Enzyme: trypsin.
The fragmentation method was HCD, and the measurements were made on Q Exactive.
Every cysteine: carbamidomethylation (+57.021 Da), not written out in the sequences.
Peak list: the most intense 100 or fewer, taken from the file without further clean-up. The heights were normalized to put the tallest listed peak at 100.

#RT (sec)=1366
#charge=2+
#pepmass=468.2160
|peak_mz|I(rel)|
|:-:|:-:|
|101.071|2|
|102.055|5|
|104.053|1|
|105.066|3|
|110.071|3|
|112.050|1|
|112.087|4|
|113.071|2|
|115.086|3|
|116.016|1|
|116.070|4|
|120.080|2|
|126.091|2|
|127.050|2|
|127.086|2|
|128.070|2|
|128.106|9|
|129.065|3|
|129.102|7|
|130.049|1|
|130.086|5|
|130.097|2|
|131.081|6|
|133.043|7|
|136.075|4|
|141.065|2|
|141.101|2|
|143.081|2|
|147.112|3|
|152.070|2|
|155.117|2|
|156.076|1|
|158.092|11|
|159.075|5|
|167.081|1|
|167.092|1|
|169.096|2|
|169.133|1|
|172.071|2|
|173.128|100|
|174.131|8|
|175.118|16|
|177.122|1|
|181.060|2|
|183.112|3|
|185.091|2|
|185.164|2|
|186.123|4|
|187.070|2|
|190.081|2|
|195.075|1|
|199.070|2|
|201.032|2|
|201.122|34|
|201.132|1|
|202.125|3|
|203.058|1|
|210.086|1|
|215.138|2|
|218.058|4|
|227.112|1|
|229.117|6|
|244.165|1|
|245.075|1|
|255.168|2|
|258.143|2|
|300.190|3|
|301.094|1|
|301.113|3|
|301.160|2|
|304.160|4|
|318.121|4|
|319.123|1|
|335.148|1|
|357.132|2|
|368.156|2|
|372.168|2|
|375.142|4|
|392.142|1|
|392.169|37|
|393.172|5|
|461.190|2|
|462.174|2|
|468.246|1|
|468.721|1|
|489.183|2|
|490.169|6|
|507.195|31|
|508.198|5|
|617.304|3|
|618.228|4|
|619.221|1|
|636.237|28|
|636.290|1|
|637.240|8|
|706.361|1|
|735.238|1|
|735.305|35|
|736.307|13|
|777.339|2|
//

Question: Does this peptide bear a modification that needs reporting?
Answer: Reportable modification: yes; deamidation on N5.

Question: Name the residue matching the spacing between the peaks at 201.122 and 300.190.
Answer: Spacing 99.068 -> valine (V), residue mass 99.068.

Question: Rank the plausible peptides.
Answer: SIVEN(+0.98)GCR [99%]

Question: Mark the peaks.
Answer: [(175.12, "y1"), (335.15, "y2"), (392.17, "y3"), (507.20, "y4"), (636.24, "y5"), (735.31, "y6"), (368.16, "y6 2+"), (201.12, "b2"), (300.19, "b3"), (158.09, "y1-NH3"), (318.12, "y2-NH3"), (375.14, "y3-NH3"), (489.18, "y4-H2O"), (490.17, "y4-NH3"), (618.23, "y5-H2O"), (183.11, "b2-H2O"), (173.13, "a2"), (218.06, "int. GC"), (229.12, "int. VE"), (245.08, "int. EN(+0.98)"), (102.06, "imm(E)"), (112.09, "imm(R-NH3)"), (133.04, "imm(C(cam))"), (174.13, "a2 iso1"), (202.13, "b2 iso1"), (319.12, "y2-NH3 iso1"), (393.17, "y3 iso1"), (508.20, "y4 iso1"), (637.24, "y5 iso1"), (736.31, "y6 iso1")]